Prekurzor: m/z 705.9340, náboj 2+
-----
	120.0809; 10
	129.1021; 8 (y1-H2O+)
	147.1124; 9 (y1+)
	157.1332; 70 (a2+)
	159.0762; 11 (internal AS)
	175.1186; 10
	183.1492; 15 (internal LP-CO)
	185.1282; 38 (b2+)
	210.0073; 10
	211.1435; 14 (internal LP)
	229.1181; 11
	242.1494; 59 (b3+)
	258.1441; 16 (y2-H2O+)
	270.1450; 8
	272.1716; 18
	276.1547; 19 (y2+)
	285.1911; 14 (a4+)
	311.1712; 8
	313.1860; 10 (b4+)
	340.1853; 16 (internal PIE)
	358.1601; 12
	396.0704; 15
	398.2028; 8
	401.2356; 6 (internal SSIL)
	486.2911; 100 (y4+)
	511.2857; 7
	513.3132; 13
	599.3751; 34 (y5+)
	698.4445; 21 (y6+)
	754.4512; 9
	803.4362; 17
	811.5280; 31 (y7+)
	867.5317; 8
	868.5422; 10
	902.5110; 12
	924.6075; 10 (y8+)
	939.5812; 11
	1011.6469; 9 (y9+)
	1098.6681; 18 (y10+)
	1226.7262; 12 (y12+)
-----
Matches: {"ALGASSILVLPIEK": "99%"}
Modified residues: none
Molecular formula: C65H115N15O19
Intensity explained: 73%
Backbone bonds with an ion: 11 of 13
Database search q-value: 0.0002
Precursor neutral mass: 1409.853 Da
Order not shown by the fragments: A1-L2, P11-I12

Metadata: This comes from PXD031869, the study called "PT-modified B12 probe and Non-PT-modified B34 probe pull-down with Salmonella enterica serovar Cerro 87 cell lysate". Derived from Salmonella enterica subsp. enterica serovar Cerro. Sample details: strain: Cerro 87; material: cell lysate pull-down; medium: LB; treatment: PT-modified DNA probe B12 pull-down. The protease used was trypsin. The data come from Q Exactive.